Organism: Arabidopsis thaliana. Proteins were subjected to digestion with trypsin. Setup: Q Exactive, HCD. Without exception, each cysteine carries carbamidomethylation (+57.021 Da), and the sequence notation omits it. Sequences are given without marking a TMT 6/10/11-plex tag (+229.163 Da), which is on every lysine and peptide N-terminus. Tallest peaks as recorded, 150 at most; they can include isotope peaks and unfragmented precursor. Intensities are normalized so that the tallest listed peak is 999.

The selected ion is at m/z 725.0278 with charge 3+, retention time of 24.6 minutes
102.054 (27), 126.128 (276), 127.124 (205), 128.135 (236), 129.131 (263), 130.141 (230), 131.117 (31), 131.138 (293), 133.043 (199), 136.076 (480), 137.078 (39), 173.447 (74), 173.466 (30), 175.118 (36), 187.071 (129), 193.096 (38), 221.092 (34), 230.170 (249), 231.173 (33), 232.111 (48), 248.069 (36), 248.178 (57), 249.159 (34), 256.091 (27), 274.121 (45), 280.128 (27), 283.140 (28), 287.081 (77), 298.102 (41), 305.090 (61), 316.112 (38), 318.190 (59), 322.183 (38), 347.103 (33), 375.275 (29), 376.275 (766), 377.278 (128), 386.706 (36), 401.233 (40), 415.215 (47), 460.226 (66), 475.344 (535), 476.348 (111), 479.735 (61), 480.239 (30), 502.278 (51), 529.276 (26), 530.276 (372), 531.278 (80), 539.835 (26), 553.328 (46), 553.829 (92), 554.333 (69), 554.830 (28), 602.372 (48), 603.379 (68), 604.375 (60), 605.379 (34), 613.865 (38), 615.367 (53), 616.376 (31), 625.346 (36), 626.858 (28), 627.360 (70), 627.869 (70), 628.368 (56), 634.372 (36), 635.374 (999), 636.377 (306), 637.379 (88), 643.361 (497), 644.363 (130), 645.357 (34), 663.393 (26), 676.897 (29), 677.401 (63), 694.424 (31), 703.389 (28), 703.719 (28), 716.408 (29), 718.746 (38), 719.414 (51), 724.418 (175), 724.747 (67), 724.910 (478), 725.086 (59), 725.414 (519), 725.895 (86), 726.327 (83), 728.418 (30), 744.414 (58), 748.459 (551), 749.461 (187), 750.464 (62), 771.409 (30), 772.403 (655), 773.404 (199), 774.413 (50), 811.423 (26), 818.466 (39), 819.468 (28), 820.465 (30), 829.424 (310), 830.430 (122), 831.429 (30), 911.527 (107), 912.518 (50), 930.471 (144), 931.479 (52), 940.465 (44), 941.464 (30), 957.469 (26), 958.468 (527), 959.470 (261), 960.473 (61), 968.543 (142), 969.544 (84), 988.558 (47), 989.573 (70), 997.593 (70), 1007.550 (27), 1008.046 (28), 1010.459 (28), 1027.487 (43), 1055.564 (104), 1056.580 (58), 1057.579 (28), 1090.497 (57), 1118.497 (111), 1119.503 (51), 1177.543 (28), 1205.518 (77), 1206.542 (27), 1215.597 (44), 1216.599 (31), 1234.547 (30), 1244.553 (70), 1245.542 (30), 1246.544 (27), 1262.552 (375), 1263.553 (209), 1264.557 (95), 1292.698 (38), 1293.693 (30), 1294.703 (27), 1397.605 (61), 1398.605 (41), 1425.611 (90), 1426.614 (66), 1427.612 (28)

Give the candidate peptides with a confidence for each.
GNEIEGECSGYLCVK [0.99]

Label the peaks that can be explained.
376.275 [y1]; 475.344 [y2]; 635.374 [y3]; 318.190 [y3++]; 748.459 [y4]; 911.527 [y5]; 968.543 [y6]; 1215.597 [y8]; 401.233 [b2]; 530.276 [b3]; 643.361 [b4]; 772.403 [b5]; 829.424 [b6]; 958.468 [b7]; 1118.497 [b8]; 1262.552 [b10]; 1425.611 [b11]; 625.346 [b4-H2O]; 940.465 [b7-H2O]; 502.278 [a3]; 615.367 [a4]; 930.471 [a7]; 1090.497 [a8]; 1234.547 [a10]; 187.071 [int(EG)]; 193.096 [int(GY-CO)]; 221.092 [int(GY)]; 248.069 [int(CS)]; 274.121 [int(LC)]; 287.081 [int(CSG-H2O)]; 298.102 [int(EGE-H2O)]; 305.090 [int(CSG)]; 316.112 [int(EGE)]; 347.103 [int(GEC)]; 102.054 [imm E]; 133.043 [imm C(cam)]; 136.076 [imm Y]; 230.170 [intact tag]; 126.128 [reporter ion]; 127.124 [reporter ion]; 128.135 [reporter ion]; 129.131 [reporter ion]; 130.141 [reporter ion]; 131.138 [reporter ion]; 137.078 [imm Y 13C]; 231.173 [intact tag 13C]; 377.278 [y1 13C]; 476.348 [y2 13C]; 531.278 [b3 13C]; 616.376 [a4 13C]; 636.377 [y3 13C]; 637.379 [y3 13C2]; 644.363 [b4 13C]; 749.461 [y4 13C]; 750.464 [y4 13C2]; 773.404 [b5 13C]; 774.413 [b5 13C2]; 830.430 [b6 13C]; 831.429 [b6 13C2]; 931.479 [a7 13C]; 941.464 [b7-H2O 13C]; 959.470 [b7 13C]; 960.473 [b7 13C2]; 969.544 [y6 13C]; 1119.503 [b8 13C]; 1216.599 [y8 13C]; 1263.553 [b10 13C]; 1264.557 [b10 13C2]; 1426.614 [b11 13C]; 1427.612 [b11 13C2]

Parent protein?
Acetyl-coenzyme A synthetase, chloroplastic/glyoxysomal (ACS, B9DGD6), residues 549 to 563; it is shared, with other genes numbering 3.

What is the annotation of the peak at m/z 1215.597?
m/z 1215.597 is y8: the last 8 residues (CSGYLCVK), charge 1+.

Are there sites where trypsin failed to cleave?
Zero missed sites.